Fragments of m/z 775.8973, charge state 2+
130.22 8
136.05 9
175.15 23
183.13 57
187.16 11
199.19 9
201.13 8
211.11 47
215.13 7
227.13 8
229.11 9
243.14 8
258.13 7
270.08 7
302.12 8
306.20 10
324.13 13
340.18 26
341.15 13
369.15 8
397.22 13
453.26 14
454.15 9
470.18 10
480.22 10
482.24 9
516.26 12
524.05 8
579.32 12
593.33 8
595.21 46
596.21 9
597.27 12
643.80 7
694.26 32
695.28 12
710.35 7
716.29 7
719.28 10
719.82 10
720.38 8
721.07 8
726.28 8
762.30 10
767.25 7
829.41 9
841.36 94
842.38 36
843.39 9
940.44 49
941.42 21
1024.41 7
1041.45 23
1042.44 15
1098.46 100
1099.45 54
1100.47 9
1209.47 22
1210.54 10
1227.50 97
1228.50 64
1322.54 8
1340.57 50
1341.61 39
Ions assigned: 175.15 y1; 595.21 y5; 694.26 y6; 841.36 y7; 940.44 y8; 1041.45 y9; 1098.46 y10; 1227.50 y11; 1340.57 y12; 719.82 y13^2; 211.11 b2; 324.13 b3; 453.26 b4; 710.35 b7; 1024.41 y9-NH3; 1209.47 y11-H2O; 1322.54 y12-H2O; 306.20 b3-H2O; 593.33 b6-H2O; 183.13 a2; 482.24 a5; 829.41 a8; 596.21 y5 M+1; 695.28 y6 M+1; 842.38 y7 M+1; 941.42 y8 M+1; 1042.44 y9 M+1; 1099.45 y10 M+1; 1228.50 y11 M+1; 1341.61 y12 M+1
Top candidate: LPLEGTVFVSMSDR
ID confidence: 99%
Precursor mass error: -0.6 ppm
Share of listed intensity explained: 75%
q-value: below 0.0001
Protein's organism: Trichodesmium erythraeum
Observed mass: 1549.780 Da

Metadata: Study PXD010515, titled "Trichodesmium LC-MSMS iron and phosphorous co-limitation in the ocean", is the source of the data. This sample is of Trichodesmium erythraeum IMS101 origin. Sample details: strain: IMS101. Cleavage enzyme: trypsin. Mass spectrometer used: Orbitrap Fusion. Low-resolution MS/MS; allow 0.5 m/z on fragment masses.